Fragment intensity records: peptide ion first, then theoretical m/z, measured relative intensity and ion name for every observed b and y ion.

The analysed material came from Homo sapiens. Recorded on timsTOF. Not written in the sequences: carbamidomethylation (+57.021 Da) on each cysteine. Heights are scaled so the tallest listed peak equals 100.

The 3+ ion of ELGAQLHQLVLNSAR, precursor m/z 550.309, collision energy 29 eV
333.188	36	y3
447.231	79	y4
450.767	33	y8++
519.296	46	y9++
560.315	100	y5
575.838	83	y10++
639.867	42	y11++
659.383	39	y6
675.386	63	y12++
703.897	66	y13++
760.439	26	y14++
772.468	32	y7
900.526	16	y8
990.537	79	b9
1037.585	19	y9

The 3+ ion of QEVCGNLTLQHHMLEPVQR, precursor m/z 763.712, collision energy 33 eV
258.108	45	b2
357.177	60	b3
436.737	71	y7++
499.299	100	y4
505.266	70	y8++
517.208	31	b4
573.795	83	y9++
628.341	48	y5
637.825	66	y10++
688.272	23	b6
694.367	47	y11++
741.425	33	y6
744.891	59	y12++
774.856	83	b13++
801.356	39	b7
801.433	67	y13++
858.454	66	y14++
872.466	27	y7
886.965	34	y15++
895.919	69	b15++
902.404	35	b8
966.980	54	y16++
1009.525	24	y8
1016.514	50	y17++
1081.036	42	y18++

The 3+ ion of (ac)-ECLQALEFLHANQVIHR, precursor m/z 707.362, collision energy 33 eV
312.178	46	y2
332.091	36	b2
425.262	32	y3
445.175	41	b3
487.768	41	y8++
524.330	36	y4
544.310	36	y9++
573.234	30	b4
617.844	100	y10++
644.271	35	b5
652.389	32	y5
677.827	35	b11++
682.365	31	y11++
738.907	32	y12++
757.355	15	b6
766.432	18	y6
774.426	54	y13++
837.469	14	y7
838.455	29	y14++
886.398	10	b7
894.997	57	y15++
973.483	25	b16++
974.528	49	y8
975.012	32	y16++
1087.612	21	y9
1234.680	15	y10
1363.723	9	y11

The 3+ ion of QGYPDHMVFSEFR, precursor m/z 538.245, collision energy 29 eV
322.187	41	y2
343.169	44	y5++
349.151	17	b3
415.169	22	b7++
451.230	24	y3
458.223	46	y7++
526.753	48	y8++
538.237	29	b9++
538.262	23	y4
561.230	25	b5
584.266	33	y9++
632.793	55	y10++
685.330	100	y5
698.289	25	b6
742.835	44	y12++
784.399	27	y6
915.439	21	y7
1052.498	16	y8
1264.578	12	y10

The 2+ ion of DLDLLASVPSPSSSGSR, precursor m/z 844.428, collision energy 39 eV
229.118	5	b2
344.145	16	b3
406.204	5	y4
457.229	23	b4
493.237	2	y5
570.313	38	b5
641.350	19	b6
677.321	9	y7
728.383	7	b7
764.353	5	y8
827.451	11	b8
861.406	100	y9
960.474	6	y10
1047.506	21	y11
1118.544	16	y12
1231.628	11	y13
1344.712	2	y14

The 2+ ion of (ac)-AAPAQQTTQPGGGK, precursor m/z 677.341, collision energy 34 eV
261.156	25	y3
282.145	25	b3
415.230	100	y5
481.241	21	b5
543.289	17	y6
609.299	10	b6
644.336	8	y7
745.384	29	y8
811.394	25	b8
873.442	32	y9
1001.501	36	y10
1072.538	22	y11
1169.591	8	y12
1240.628	16	y13

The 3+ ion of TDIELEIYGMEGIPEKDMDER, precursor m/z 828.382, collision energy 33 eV
217.082	27	b2
304.162	24	y2
330.166	36	b3
397.179	21	y6++
459.209	45	b4
510.227	31	y8++
550.229	14	y4
566.769	25	y9++
572.293	24	b5
595.280	59	y10++
659.801	29	y11++
701.335	35	b6
725.321	15	y12++
753.832	29	y13++
814.419	10	b7
835.363	100	y14++
891.906	42	y15++
922.393	8	y7
956.427	44	y16++
967.459	17	b17++
977.483	22	b8
1012.969	47	y17++
1019.446	22	y8
1034.504	12	b9
1077.490	71	y18++
1134.032	23	y19++
1165.545	7	b10
1189.552	22	y10
1191.546	16	y20++
1294.587	8	b11
1318.594	16	y11
1351.609	8	b12

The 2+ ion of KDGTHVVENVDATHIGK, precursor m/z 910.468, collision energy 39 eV
244.129	88	b2
317.218	41	y3
555.325	47	y5
626.362	33	y6
737.394	64	b7
741.389	47	y7
840.457	50	y8
866.437	43	b8
954.500	64	y9
980.480	88	b9
1083.543	54	y10
1182.611	100	y11
1194.575	46	b11
1265.612	57	b12

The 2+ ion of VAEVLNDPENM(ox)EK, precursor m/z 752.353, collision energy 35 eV
300.155	58	b3
399.224	49	b4
512.308	98	b5
741.378	59	b7
763.329	45	y6
878.356	30	y7
992.399	100	y8
1105.483	35	y9
1204.551	35	y10

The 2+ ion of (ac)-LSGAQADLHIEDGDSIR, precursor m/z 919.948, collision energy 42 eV
375.235	100	y3
499.251	89	b5
547.283	98	y5
570.288	82	b6
685.315	59	b7
791.353	61	y7
798.399	35	b8
904.437	81	y8
935.458	39	b9
1041.496	85	y9
1048.542	73	b10
1154.580	43	y10
1177.585	33	b11
1269.607	72	y11
1340.644	35	y12
1596.761	51	y15

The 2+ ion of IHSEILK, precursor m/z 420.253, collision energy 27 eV
251.150	76	b2
260.197	40	y2
338.182	73	b3
373.281	27	y3
467.225	100	b4
580.309	47	b5
693.393	52	b6
726.414	49	y6

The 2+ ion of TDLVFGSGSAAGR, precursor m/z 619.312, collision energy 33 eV
217.082	23	b2
303.178	42	y3
330.166	100	b3
374.215	18	y4
429.234	43	b4
518.268	29	y6
576.303	37	b5
605.300	40	y7
662.322	74	y8
777.378	48	b8
809.390	99	y9
864.410	29	b9
908.458	46	y10
1021.543	33	y11
1063.505	9	b12

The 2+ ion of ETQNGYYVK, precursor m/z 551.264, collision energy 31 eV
246.181	17	y2
409.245	64	y3
530.221	23	b5
572.308	100	y4
693.284	12	b6
856.347	19	b7

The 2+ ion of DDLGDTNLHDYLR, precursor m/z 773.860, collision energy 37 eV
401.167	71	b4
451.266	28	y3
516.194	37	b5
566.293	88	y4
703.352	51	y5
731.284	54	b7
816.436	48	y6
844.368	24	b8
930.479	100	y7
981.427	36	b9
1031.527	39	y8
1096.454	36	b10
1146.554	24	y9
1203.575	82	y10
1316.659	21	y11